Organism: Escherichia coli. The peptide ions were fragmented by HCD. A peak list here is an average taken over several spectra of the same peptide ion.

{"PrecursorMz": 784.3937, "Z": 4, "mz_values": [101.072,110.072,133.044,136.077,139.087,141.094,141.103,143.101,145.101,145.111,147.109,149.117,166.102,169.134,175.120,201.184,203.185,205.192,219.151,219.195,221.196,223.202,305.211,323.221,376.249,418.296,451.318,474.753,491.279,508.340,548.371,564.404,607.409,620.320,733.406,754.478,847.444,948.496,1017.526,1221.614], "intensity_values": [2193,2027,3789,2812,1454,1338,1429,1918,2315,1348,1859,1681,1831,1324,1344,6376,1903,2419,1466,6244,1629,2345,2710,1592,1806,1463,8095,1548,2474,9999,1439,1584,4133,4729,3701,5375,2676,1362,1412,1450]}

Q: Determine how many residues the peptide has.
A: Residues: 22.

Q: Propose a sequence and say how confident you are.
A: [iTRAQ8plex]-ADEINTC[Carbamidomethyl]IGC[Carbamidomethyl]NQAC[Carbamidomethyl]LDQIFVGK[iTRAQ8plex]
Confidence: near certain
Runners-up: none

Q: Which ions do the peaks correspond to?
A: {"101.072": "imm Q", "133.044": "imm C(cam)", "305.211": "whole tag", "376.249": "b1", "451.318": "y1", "491.279": "b2", "508.340": "y2", "607.409": "y3", "620.320": "b3", "733.406": "b4", "754.478": "y4", "847.444": "b5", "948.496": "b6", "1221.614": "b8"}

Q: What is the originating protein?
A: 2,4-dienoyl-CoA reductase [(2E)-enoyl-CoA-producing] (fadH, P42593), residues 329 to 350.

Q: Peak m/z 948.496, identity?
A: At m/z 948.496: b6, corresponding to the first 6 residues (ADEINT), charge 1+.